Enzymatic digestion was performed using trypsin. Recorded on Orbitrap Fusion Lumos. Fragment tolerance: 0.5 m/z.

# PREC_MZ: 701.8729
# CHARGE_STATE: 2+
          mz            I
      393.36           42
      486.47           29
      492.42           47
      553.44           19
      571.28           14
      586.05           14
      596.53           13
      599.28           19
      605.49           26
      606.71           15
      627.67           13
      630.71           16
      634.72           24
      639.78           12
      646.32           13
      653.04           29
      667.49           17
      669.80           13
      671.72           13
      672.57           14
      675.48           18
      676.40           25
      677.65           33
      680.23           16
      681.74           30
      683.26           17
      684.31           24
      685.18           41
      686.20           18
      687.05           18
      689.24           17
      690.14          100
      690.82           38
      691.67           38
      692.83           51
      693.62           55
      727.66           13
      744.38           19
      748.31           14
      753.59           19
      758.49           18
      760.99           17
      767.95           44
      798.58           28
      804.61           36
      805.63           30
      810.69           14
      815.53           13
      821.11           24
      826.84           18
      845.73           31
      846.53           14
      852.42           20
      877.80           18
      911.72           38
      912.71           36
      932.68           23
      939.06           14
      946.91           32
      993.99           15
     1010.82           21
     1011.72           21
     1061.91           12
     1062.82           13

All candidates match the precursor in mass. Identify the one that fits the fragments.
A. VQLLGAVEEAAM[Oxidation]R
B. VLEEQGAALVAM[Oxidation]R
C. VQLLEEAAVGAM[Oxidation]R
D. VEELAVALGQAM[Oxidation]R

B, peptide VLEEQGAALVAM[Oxidation]R.

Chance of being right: 99%
Interpreted peaks: 393.36: y3+, 492.42: y4+, 605.49: y5+, 676.40: y6+, 804.61: y8+, 932.68: y9+, 798.58: b8+, 911.72: b9+, 692.83: prec-H2O++